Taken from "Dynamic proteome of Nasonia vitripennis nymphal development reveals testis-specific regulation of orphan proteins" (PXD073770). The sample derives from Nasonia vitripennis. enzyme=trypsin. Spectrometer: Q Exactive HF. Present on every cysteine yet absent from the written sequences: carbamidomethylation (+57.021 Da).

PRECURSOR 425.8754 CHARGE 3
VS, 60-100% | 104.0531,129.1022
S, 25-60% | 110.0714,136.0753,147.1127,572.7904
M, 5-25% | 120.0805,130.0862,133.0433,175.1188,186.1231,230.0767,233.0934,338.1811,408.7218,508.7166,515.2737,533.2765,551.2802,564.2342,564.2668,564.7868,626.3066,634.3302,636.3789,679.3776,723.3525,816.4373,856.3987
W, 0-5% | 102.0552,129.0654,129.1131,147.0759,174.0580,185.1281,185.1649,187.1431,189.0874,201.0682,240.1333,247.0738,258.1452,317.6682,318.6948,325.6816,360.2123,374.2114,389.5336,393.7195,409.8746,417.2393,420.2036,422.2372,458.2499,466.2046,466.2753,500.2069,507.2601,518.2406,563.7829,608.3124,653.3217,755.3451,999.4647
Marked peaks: y1 147.1127 | y3 422.2372 | y4 551.2802 | y5 679.3776 | y6 816.4373 | y6++ 408.7218 | y7++ 458.2499 | y8++ 515.2737 | y9++ 572.7904 | b2 247.0738 | y1-H2O 129.1022 | y1-NH3 130.0862 | y2-NH3 258.1452 | y4-H2O 533.2765 | y9-H2O++ 563.7829 | y9-NH3++ 564.2668 | precursor-NH3+++ 420.2036 | int DN 230.0767 | int DNVH 466.2046 | immonium E 102.0552 | immonium M 104.0531 | immonium H 110.0714 | immonium F 120.0805
First choice: MDNVHKEFQK
How sure: near certain, 99%
Next best: none in contention
Mods: none
Elemental formula: C55H86N16O17S
Theoretical neutral mass: 1274.6078 Da
Bonds covered: 8 of 9
Precursor neutral mass: 1274.604 Da